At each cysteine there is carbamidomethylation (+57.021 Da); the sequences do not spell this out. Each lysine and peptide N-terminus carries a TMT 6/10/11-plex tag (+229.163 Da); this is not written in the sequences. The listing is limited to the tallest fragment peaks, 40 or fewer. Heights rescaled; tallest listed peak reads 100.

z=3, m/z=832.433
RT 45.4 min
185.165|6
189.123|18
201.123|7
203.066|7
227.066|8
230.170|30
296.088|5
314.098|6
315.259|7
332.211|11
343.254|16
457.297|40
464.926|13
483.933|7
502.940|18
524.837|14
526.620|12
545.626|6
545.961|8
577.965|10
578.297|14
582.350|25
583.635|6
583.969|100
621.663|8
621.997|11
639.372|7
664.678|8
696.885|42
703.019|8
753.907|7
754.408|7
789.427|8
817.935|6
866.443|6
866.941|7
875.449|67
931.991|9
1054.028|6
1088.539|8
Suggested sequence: LNPHKDNDGGAGDLEDSLVA (prob. 99%)
Molecular formula: C100[13C]8H173N27[15N]2O38 | Calculated monoisotopic mass: 2494.2705 Da | Explained intensity: 56% | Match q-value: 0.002 | Species: Mus musculus | Precursor neutral mass: 2494.277 Da | Specificity: one end was not made by the enzyme | Stretches of unproven order: P3-K5, E15-D16, S17-L18, V19-A20
Assignments: 875.449 b13^2 | 696.885 b8^2 | 457.297 b2 | 230.170 whole tag | 582.350 b6^2 | 189.123 y2 | 343.254 b1 | 524.837 b5^2 | 931.991 b14^2 | 1088.539 b17-H2O^2 | 789.427 b11^2 | 866.941 b13-NH3^2 | 639.372 b7^2 | 315.259 a1 | 754.408 b10^2 13C | 201.123 internal SL | 203.066 internal DS | 753.907 b10^2 | 817.935 b12^2 | 1054.028 b16^2 | 866.443 b13-H2O^2

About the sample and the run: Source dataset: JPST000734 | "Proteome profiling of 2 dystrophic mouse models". This one is from Mus musculus. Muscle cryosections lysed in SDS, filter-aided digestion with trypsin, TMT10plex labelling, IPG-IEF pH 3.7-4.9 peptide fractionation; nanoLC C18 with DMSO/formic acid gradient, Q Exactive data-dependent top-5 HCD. The sample: strain: C57BL/6 background; material: tibialis anterior muscle; health: mixed: healthy and Duchenne muscular dystrophy models; time: 16 weeks of age; multiplexed genotypes: wild type, mdx, mdx52 (3 mice each); fraction: IEF fraction 21. Cleaved with trypsin. Mass spectrometer Q Exactive, fragmentation HCD.